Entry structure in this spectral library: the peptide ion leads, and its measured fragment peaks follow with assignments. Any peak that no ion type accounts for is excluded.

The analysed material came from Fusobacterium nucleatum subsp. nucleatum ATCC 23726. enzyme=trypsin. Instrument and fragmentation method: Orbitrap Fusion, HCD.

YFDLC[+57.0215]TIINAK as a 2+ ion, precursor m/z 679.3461
(120.080, 29.8%) "immonium F"
(129.102, 10.5%) "y1-H2O"
(136.075, 100.0%) "immonium Y"
(147.112, 8.5%) "y1"
(201.124, 4.8%) "y2-NH3"
(218.149, 8.2%) "y2"
(228.133, 4.1%) "internal-IN"
(229.119, 6.5%) "internal-DL"
(244.076, 3.7%) "internal-C[+57.0215]T-H2O"
(262.085, 5.7%) "internal-C[+57.0215]T"
(263.103, 5.5%) "internal-FD"
(283.145, 75.1%) "a2"
(311.141, 13.2%) "b2"
(315.167, 8.1%) "y3-NH3"
(332.194, 30.2%) "y3"
(357.160, 8.8%) "internal-LC[+57.0215]T-H2O"
(375.172, 11.1%) "internal-LC[+57.0215]T"
(389.151, 6.4%) "internal-DLC[+57.0215]"
(426.168, 34.5%) "b3"
(445.280, 27.9%) "y4"
(488.256, 4.8%) "internal-LC[+57.0215]TI"
(490.200, 6.9%) "internal-DLC[+57.0215]T"
(558.361, 9.2%) "y5"
(659.408, 15.2%) "y6"
(819.445, 24.0%) "y7"
(932.527, 12.4%) "y8"
(1047.555, 22.6%) "y9"
(1194.624, 4.8%) "y10"
ID confidence: 0.99

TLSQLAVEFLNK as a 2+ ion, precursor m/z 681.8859
(129.102, 7.7%) "y1-H2O"
(143.118, 4.0%) "internal-AV-CO"
(147.112, 4.3%) "y1"
(171.113, 3.4%) "internal-AV"
(187.144, 100.0%) "a2"
(215.139, 32.0%) "b2"
(216.098, 24.9%) "internal-SQ"
(229.118, 3.3%) "internal-VE"
(244.130, 5.2%) "y2-NH3"
(261.156, 22.1%) "y2"
(277.119, 3.3%) "internal-EF"
(284.162, 3.8%) "b3-H2O"
(300.155, 6.1%) "internal-AVE"
(302.173, 5.2%) "b3"
(311.172, 3.4%) "internal-LSQ-H2O"
(329.183, 9.6%) "internal-LSQ"
(374.241, 12.4%) "y3"
(376.189, 6.7%) "internal-VEF"
(400.220, 5.7%) "internal-SQLA"
(412.223, 6.3%) "b4-H2O"
(430.231, 3.8%) "b4"
(447.225, 6.1%) "internal-AVEF"
(521.310, 19.8%) "y4"
(632.343, 3.7%) "y5-H2O"
(650.353, 17.1%) "y5"
(749.421, 15.1%) "y6"
(820.458, 31.5%) "y7"
(933.541, 20.0%) "y8"
(1044.571, 4.3%) "y9-NH3"
(1061.605, 3.1%) "y9"
(1148.632, 16.9%) "y10"
ID confidence: 0.99